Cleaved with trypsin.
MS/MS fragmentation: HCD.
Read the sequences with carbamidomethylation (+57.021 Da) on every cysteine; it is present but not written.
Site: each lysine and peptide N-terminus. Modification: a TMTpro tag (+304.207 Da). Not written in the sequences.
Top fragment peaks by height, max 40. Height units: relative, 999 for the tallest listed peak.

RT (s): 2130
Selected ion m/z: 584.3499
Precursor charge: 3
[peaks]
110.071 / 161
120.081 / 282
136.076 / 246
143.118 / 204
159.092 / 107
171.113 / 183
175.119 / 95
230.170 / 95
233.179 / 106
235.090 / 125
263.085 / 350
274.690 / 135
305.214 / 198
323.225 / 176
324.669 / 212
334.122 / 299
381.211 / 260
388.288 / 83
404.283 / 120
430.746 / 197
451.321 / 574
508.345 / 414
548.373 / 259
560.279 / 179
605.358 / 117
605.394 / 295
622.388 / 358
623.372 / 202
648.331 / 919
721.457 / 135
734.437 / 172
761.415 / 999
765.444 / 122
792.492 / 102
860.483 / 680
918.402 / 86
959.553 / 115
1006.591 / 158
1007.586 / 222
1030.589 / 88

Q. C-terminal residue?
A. Lysine, K.

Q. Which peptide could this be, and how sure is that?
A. NNDLVVAVNGK (confidence 99%)

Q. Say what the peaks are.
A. 143.118 [int(VA-CO)], 171.113 [int(VA)], 305.214 [intact tag], 451.321 [y1], 508.345 [y2], 605.358 [y3-NH3], 622.388 [y3], 648.331 [b3], 721.457 [y4], 761.415 [b4], 792.492 [y5], 860.483 [b5], 959.553 [b6], 1030.589 [b7]

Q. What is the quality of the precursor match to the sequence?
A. The calculated m/z equals 584.3484; accordingly, the error equals +2.5 ppm.

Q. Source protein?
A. Na(+)/H(+) exchange regulatory cofactor NHE-RF3 (Pdzk1, Q9JIL4), residues 284 to 294.